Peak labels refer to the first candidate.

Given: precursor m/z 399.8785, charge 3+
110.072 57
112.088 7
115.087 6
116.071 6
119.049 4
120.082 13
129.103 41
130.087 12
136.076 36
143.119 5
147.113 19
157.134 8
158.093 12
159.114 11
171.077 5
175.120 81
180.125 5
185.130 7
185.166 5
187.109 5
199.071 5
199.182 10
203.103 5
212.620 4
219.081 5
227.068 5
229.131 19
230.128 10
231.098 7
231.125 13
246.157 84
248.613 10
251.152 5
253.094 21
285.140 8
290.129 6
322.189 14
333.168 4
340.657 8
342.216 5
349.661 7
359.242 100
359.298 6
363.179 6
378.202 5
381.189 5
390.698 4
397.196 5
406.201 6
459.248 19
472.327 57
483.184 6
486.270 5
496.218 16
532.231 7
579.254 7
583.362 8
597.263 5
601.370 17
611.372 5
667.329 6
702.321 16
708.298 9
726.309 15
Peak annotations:
ion	m/z
y1	175.120
y2	246.157
y3	359.242
y3^2+	180.125
y4	472.327
y5	601.370
b3	381.189
b4	496.218
b4^2+	248.613
b5	597.263
b6	726.309
y1-17	158.093
y2-17	229.131
y3-17	342.216
y5-18	583.362
b3-18	363.179
b5-18	579.254
b5-18^2+	290.129
b6-18	708.298
int. IA-28	157.134
int. IA	185.130
int. TE-28	203.103
int. TE	231.098
int. HD	253.094
int. HDTE	483.184
H immonium	110.072
R-17 immonium	112.088
Assignment: DKHDTELIAR, probability 99%
Calculated mass: 1196.6149 Da; Error: -1.1 ppm; Share of listed intensity explained: 63%; Precursor neutral mass: 1196.614 Da

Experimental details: Cleaved with trypsin. Fragmentation type: HCD.